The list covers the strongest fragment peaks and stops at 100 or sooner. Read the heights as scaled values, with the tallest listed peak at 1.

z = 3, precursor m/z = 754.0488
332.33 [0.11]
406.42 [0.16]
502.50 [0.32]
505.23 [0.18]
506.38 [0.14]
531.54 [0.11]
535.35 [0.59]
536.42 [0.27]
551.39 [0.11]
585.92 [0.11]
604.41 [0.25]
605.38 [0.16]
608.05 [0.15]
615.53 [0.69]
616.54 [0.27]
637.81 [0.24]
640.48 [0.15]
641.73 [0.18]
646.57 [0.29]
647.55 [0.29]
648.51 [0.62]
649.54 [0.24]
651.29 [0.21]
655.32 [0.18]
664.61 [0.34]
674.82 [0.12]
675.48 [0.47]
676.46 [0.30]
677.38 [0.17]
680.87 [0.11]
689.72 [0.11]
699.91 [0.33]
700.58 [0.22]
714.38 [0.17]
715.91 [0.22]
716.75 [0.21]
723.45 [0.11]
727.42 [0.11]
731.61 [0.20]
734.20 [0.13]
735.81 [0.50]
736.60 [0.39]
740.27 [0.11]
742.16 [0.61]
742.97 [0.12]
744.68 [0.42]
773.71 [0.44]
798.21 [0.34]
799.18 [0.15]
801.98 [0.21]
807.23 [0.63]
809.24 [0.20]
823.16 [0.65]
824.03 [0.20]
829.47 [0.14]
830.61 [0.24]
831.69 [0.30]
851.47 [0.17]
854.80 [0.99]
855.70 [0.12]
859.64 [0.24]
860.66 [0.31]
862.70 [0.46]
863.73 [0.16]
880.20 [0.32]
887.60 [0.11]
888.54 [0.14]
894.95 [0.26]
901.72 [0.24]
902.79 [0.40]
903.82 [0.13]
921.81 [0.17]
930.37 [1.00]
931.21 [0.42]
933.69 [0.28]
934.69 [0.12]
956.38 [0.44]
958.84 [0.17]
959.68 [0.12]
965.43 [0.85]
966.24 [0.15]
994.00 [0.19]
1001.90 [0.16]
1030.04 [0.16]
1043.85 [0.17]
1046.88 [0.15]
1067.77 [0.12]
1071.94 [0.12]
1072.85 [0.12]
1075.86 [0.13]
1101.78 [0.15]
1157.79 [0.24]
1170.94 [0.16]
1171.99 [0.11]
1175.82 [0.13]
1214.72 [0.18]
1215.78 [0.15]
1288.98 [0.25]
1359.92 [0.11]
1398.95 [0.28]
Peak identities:
332.33: b3
406.42: y4
535.35: y5
536.42: y5 isotope
551.39: b10++
608.05: b11++
648.51: y6
649.54: y6 isotope
664.61: b12++
699.91: b13++
798.21: b15-H2O++
807.23: b15++
854.80: b16-H2O++
862.70: y8
887.60: b8
933.69: y9
934.69: y9 isotope
965.43: y18++
1046.88: y10
1214.72: b11
1215.78: b11 isotope
1398.95: b13
Matches: {"SDEPPDFVDVLLALTLEDGSK": 0.99}
Molecular formula: C100H158N22O37 | Error: +3.9 ppm | Bonds covered: 9 of 20 | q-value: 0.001 | Measured neutral mass: 2259.125 Da

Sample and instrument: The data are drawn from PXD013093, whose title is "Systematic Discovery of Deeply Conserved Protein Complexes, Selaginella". Organism: Selaginella moellendorffii. The protein sample was treated with trypsin for digestion. Instrument of acquisition: Orbitrap Fusion Lumos. Fragments were measured at unit resolution, so match them within 0.5 m/z.